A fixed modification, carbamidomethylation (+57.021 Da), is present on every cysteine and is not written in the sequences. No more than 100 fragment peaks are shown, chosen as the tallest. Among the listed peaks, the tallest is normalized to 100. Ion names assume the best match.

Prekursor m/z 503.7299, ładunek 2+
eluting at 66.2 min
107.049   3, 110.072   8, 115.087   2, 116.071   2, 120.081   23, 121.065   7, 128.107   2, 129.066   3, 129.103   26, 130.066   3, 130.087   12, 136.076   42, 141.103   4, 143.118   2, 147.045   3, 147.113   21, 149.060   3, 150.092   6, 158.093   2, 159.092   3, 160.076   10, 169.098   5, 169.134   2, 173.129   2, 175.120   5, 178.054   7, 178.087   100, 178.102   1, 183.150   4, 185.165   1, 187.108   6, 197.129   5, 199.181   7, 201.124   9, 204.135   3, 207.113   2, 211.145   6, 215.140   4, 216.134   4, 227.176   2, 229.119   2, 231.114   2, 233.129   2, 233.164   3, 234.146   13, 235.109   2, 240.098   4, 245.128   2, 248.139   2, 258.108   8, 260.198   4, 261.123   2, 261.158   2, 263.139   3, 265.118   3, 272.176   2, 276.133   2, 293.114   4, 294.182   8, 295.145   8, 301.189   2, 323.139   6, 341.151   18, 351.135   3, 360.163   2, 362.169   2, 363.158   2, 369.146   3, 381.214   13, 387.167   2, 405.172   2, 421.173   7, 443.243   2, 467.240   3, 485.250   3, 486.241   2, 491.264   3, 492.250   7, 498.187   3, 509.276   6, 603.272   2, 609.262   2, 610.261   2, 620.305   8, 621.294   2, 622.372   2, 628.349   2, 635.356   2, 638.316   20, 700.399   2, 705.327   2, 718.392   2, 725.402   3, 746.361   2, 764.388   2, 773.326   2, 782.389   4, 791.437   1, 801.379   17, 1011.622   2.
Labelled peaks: 147.11 y1 +K | 234.15 y2 +S | 381.21 y3 +F | 509.28 y4 +Q | 638.32 y5 +E | 801.38 y6 +Y | 369.15 b2 +[+42.0106]-YY | 498.19 b3 +E | 129.10 y1-H2O | 130.09 y1-NH3 | 216.13 y2-H2O | 491.26 y4-H2O | 492.25 y4-NH3 | 620.31 y5-H2O | 621.29 y5-NH3 | 351.14 b2-H2O | 178.09 a1 | 341.15 a2 | 207.11 internal FS-CO | 235.11 internal FS | 240.10 internal EQ-H2O | 248.14 internal QF-CO | 258.11 internal EQ | 265.12 internal YE-CO | 276.13 internal QF | 293.11 internal YE | 421.17 internal YEQ | 120.08 immonium F | 136.08 immonium Y
Rank 1: [+42.0106]-YYEQFSK (85%)
Formula: C48H63N9O15
Observed mass: 1005.445 Da

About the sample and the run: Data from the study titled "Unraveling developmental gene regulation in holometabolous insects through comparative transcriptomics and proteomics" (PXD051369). The biological material was derived from Bombyx mori. Recorded for this sample: material: whole animal; time: pupa, day 3 post-pupation; stage: pupa. Cleaved with trypsin. MS2 spectra: HCD, acquired on Orbitrap Exploris 480.